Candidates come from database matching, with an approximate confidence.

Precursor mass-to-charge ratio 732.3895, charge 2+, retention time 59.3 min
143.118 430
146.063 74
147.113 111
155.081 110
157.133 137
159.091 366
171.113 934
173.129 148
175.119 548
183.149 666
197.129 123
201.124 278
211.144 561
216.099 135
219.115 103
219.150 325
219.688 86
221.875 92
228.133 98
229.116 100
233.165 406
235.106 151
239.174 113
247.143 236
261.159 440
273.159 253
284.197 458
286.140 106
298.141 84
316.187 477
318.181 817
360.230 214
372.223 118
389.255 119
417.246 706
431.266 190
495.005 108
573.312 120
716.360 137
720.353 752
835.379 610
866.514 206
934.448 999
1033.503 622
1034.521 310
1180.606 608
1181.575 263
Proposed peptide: AVIFVVDSTDIER [confident]
PTMs: none; Precursor error: -1.6 ppm; Intensity explained: 48%; Cleavages seen: 8 of 12; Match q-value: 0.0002; Protein match: ADP-ribosylation factor-like protein 1 (MMYC01_207075, A0A175VUR1); Residues: 57-69; Precursor neutral mass: 1462.764 Da; Residues whose order the peaks leave open: A1-V2, S8-D10, I11-E12
Peak assignments: {"a2": 143.12, "b2": 171.11, "y1": 175.12, "FV-CO internal": 219.15, "IF-CO internal": 233.17, "FV internal": 247.14, "IF internal": 261.16, "b3": 284.20, "VIF internal": 360.23, "y3": 417.25, "b4": 431.27, "y6": 720.35, "y7": 835.38, "y8": 934.45}

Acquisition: Organism: Madurella mycetomatis. The protease here was trypsin. Recorded with HCD fragmentation (instrument: Q Exactive).